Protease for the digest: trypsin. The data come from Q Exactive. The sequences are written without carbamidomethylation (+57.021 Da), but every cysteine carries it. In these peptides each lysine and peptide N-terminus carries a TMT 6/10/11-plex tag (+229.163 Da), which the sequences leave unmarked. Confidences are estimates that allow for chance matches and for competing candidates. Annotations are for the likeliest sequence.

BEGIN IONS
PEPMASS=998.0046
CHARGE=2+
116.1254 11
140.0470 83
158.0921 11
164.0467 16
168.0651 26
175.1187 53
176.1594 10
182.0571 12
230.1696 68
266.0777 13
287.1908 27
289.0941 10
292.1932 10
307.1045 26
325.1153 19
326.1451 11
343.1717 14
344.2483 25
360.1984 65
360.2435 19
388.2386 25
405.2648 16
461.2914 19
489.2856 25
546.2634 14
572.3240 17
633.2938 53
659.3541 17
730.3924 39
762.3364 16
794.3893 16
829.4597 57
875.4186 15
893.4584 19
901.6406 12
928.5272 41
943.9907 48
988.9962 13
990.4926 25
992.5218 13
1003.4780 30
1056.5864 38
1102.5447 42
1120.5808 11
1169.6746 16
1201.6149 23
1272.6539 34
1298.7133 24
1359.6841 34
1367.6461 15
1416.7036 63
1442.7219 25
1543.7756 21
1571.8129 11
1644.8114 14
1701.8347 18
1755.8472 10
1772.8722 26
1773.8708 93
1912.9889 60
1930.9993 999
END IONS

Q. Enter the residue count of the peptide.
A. Residues: 17.

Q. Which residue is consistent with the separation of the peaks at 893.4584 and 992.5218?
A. Peak-to-peak difference 99.0634; matches valine (V), residue mass 99.0684.

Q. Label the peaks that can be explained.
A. {"158.0921": "y1-NH3", "175.1187": "y1", "230.1696": "cleaved tag", "287.1908": "b1", "343.1717": "y3-NH3", "360.1984": "y3", "360.2435": "a2", "388.2386": "b2", "461.2914": "a3", "489.2856": "b3", "546.2634": "y5", "572.3240": "b4-CH4SO", "633.2938": "y6", "659.3541": "b5-CH4SO", "730.3924": "b6-CH4SO", "762.3364": "y7", "794.3893": "b6", "829.4597": "b7-CH4SO", "875.4186": "y8", "893.4584": "b7", "928.5272": "b8-CH4SO", "988.9962": "p-H2O++", "992.5218": "b8", "1003.4780": "y9", "1056.5864": "b9-CH4SO", "1102.5447": "y10", "1120.5808": "b9", "1169.6746": "b10-CH4SO", "1201.6149": "y11", "1272.6539": "y12", "1298.7133": "b11-CH4SO", "1359.6841": "y13", "1442.7219": "y14-CH4SO", "1543.7756": "y15-CH4SO", "1571.8129": "b14-CH4SO", "1644.8114": "y16-CH4SO"}

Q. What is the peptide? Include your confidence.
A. GTTM[Oxidation]SAVVQIESGEGQR (confident, 99%)

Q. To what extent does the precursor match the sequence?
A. Using the theoretical m/z of 998.0044, one obtains an error of +0.2 ppm.

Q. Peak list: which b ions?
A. b1, b2, b3, b6, b7, b8 and b9.

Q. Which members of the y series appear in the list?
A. y1, y3, y5, y6, y7, y8, y9, y10, y11, y12 and y13.

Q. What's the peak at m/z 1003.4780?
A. m/z: 1003.4780 | Ion: y9 | Description: the last 9 residues (QIESGEGQR), charge 1+